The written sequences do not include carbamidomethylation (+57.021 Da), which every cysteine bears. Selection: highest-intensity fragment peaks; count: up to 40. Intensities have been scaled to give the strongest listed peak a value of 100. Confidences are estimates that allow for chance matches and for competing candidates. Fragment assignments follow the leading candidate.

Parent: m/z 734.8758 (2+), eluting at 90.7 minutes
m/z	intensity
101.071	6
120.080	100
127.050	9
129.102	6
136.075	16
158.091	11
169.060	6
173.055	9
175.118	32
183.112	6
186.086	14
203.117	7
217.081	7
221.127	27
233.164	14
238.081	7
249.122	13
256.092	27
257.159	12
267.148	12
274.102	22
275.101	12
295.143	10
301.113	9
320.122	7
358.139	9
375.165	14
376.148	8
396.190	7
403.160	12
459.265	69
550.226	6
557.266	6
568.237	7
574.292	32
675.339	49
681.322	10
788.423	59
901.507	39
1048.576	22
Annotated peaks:
| m/z | ion |
|---|---|
| 175.118 | y1 |
| 459.265 | y4 |
| 574.292 | y5 |
| 675.339 | y6 |
| 788.423 | y7 |
| 901.507 | y8 |
| 1048.576 | y9 |
| 173.055 | b2 |
| 274.102 | b3 |
| 568.237 | b5 |
| 681.322 | b6 |
| 158.091 | y1-NH3 |
| 257.159 | y2-NH3 |
| 557.266 | y5-NH3 |
| 256.092 | b3-H2O |
| 403.160 | b4-H2O |
| 550.226 | b5-H2O |
| 186.086 | internal GQ |
| 217.081 | internal DT |
| 221.127 | internal TF-CO |
| 249.122 | internal TF |
| 267.148 | internal FF-CO |
| 295.143 | internal FF |
| 301.113 | internal N[Deamidated]GQ |
| 396.190 | internal TFF |
| 101.071 | Imm-Q |
| 120.080 | Imm-F |
Suggested sequence: GDTFFILTN[Deamidated]GQVR
Reliability: high, 99%
PTMs: deamidation on N9
Chemical formula: C66H101N17O21
Monoisotopic mass: 1467.7358 Da
Bonds covered: 9 of 12
Observed mass: 1467.737 Da

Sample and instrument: The sample is from Brugia malayi. For digestion, trypsin was used. Mass spectrometer Q Exactive, fragmentation HCD.